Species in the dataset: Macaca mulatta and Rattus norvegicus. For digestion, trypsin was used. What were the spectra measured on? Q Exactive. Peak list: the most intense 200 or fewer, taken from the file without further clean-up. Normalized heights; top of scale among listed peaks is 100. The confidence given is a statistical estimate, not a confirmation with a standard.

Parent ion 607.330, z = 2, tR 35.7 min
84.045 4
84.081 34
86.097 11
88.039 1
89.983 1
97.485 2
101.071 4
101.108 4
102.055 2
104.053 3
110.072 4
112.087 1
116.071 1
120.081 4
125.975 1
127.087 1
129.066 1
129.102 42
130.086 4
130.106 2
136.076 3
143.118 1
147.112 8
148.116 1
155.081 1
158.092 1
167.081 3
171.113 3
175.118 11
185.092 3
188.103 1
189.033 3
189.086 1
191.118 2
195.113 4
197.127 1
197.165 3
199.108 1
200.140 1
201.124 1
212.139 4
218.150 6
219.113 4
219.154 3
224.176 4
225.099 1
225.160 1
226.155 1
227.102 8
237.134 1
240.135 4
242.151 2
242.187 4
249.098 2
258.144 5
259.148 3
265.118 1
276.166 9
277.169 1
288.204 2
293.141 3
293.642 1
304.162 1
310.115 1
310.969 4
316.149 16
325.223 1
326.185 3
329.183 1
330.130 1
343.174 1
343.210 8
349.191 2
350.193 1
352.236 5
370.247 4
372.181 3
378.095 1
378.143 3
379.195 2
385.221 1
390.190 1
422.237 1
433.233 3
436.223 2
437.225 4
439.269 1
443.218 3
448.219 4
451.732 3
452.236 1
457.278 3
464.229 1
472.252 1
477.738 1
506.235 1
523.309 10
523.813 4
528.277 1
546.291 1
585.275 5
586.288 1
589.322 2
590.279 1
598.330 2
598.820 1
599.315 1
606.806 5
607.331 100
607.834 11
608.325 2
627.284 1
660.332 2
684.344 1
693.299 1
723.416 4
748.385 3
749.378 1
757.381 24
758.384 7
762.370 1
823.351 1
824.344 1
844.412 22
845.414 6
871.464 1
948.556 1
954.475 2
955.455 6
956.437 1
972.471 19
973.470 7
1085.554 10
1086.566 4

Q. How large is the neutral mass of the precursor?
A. Taking the proton mass 1.00728 off the m/z and then multiplying by 2 gives 1212.645 Da.

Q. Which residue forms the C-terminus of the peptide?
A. R, arginine.

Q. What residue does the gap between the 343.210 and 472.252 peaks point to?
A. Difference 129.042, in line with glutamate (E) (residue mass 129.043).

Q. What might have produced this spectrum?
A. KLQSPSTEPAR, 99%

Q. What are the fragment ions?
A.
84.045 immonium E-18
84.081 immonium K-17
86.097 immonium L/I
101.071 immonium Q
101.108 a1
102.055 immonium E
112.087 immonium R-17
158.092 y1-17
175.118 y1
224.176 b2-18
225.160 b2-17
242.187 b2
326.185 y3-17
329.183 internal LQS
343.210 y3
352.236 b3-18
370.247 b3
379.195 y7(2+)
436.223 b8(2+)
439.269 b4-18
457.278 b4
472.252 y4
477.738 y9-18(2+)
598.330 precursor-18(2+)
598.820 precursor-17(2+)
607.331 precursor(2+)
607.834 precursor(2+)+i
660.332 y6
757.381 y7
758.384 y7+i
844.412 y8
845.414 y8+i
871.464 b8
954.475 y9-18
955.455 y9-17
972.471 y9
973.470 y9+i
1085.554 y10
1086.566 y10+i